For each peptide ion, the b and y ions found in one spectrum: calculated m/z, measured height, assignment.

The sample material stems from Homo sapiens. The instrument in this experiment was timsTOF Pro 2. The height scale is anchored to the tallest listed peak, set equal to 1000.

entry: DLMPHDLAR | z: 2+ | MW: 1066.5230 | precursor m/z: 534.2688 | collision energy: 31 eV
229.118,96 = b2
246.156,100 = y2
359.240,164 = y3
360.159,43 = b3
474.267,291 = y4
594.270,23 = b5
611.326,307 = y5
708.379,1000 = y6
709.297,21 = b6
822.381,63 = b7
839.419,268 = y7
893.419,55 = b8
952.503,45 = y8
$$$$

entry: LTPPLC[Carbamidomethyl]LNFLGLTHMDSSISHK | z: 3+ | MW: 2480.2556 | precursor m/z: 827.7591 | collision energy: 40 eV
371.204,606 = y3
484.288,506 = y4
521.243,938 = y9^2
571.767,619 = y10^2
658.352,288 = y6
682.359,800 = b6
773.379,619 = y7
789.429,806 = b14^2
795.443,969 = b7
900.459,363 = y16^2
904.419,756 = y8
980.474,625 = y17^2
1037.016,444 = y18^2
1041.478,375 = y9
1085.543,1000 = y19^2
1134.069,788 = y20^2
1142.526,331 = y10
1226.660,325 = b11
1312.631,125 = y12
$$$$

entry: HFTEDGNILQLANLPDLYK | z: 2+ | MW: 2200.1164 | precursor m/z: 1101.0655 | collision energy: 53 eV
285.135,481 = b2
423.260,546 = y3
538.287,978 = y4
630.252,399 = b5
635.340,623 = y5
687.273,1000 = b6
801.316,606 = b7
914.400,224 = b8
933.504,312 = y8
1155.543,169 = b10
1268.627,399 = b11
1287.731,448 = y11
1453.707,279 = b13
1571.879,978 = y14
$$$$

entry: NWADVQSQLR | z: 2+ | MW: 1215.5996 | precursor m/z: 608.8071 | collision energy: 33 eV
288.203,381 = y2
301.130,997 = b2
372.167,450 = b3
416.262,488 = y3
487.194,543 = b4
503.294,657 = y4
586.262,277 = b5
631.352,723 = y5
730.421,516 = y6
801.353,253 = b7
845.448,699 = y7
916.485,1000 = y8
$$$$

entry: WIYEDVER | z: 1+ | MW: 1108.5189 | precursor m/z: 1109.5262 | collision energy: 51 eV
403.230,581 = y3
518.257,1000 = y4
592.277,826 = b4
806.372,850 = b6
810.363,563 = y6
935.415,754 = b7
$$$$

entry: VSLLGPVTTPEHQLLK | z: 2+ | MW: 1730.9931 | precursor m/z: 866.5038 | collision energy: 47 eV
300.192,488 = b3
413.276,538 = b4
470.297,444 = b5
638.398,469 = y5
767.441,450 = y6
767.466,531 = b8
864.494,1000 = y7
965.541,644 = y8
965.567,387 = b10
1066.589,688 = y9
1165.658,481 = y10
1262.710,400 = y11
1319.732,325 = y12
$$$$

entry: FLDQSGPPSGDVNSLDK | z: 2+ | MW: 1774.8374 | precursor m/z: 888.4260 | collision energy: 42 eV
261.160,537 = b2
375.224,960 = y3
376.187,537 = b3
462.256,669 = y4
504.245,854 = b4
576.299,861 = y5
591.277,722 = b5
648.299,1000 = b6
675.367,868 = y6
847.416,550 = y8
929.436,305 = b9
934.448,245 = y9
1031.500,483 = y10
1101.485,636 = b11
1128.553,464 = y11
1185.575,887 = y12
1272.607,318 = y13
1515.692,543 = y15
$$$$

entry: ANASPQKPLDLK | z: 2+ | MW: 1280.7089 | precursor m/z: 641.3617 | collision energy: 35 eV
257.124,421 = b3
260.197,187 = y2
585.361,1000 = y5
713.456,528 = y6
841.514,401 = y7
938.567,806 = y8
1022.527,211 = b10
1025.599,291 = y9
1096.636,171 = y10
1135.611,144 = b11
$$$$

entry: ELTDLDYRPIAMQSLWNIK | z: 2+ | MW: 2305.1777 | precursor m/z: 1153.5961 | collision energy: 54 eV
374.240,876 = y3
687.320,867 = b6
760.435,619 = y6
850.383,695 = b7
1006.484,467 = b8
1216.621,1000 = b10
1287.658,86 = b11
1300.708,600 = y11
$$$$

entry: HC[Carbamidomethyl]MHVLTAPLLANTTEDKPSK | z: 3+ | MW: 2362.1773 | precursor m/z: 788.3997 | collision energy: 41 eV
298.097,406 = b2
331.198,242 = y3
389.678,1000 = b6^2
429.137,297 = b3
440.202,730 = b7^2
459.293,242 = y4
524.247,723 = b9^2
566.196,297 = b4
580.789,383 = b10^2
602.314,434 = y11^2
658.856,414 = y12^2
665.265,363 = b5
672.849,523 = b12^2
707.383,312 = y13^2
729.871,750 = b13^2
742.901,316 = y14^2
778.349,359 = b6
780.395,449 = b14^2
793.425,285 = y15^2
804.410,355 = y7
879.396,340 = b7
905.457,375 = y8
950.434,215 = b8
1019.500,227 = y9
1090.537,344 = y10
1160.570,47 = b10
1203.622,336 = y11
1316.706,125 = y12
$$$$

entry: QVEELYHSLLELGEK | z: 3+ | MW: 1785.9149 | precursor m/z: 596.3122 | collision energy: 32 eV
333.177,344 = y3
446.261,239 = y4
513.285,1000 = y9^2
575.304,600 = y5
594.817,377 = y10^2
651.359,420 = y11^2
688.388,259 = y6
715.880,348 = y12^2
780.401,833 = y13^2
801.472,482 = y7
888.504,377 = y8
1025.563,275 = y9
1188.626,59 = y10
$$$$

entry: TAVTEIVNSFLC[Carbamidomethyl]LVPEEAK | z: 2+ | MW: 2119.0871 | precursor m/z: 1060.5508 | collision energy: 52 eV
502.251,471 = b5
573.288,529 = y5
615.335,273 = b6
714.403,1000 = b7
785.440,444 = y7
828.446,390 = b8
915.478,107 = b9
1062.547,604 = b10
1175.631,315 = b11
1335.661,193 = b12
1505.767,572 = y13
$$$$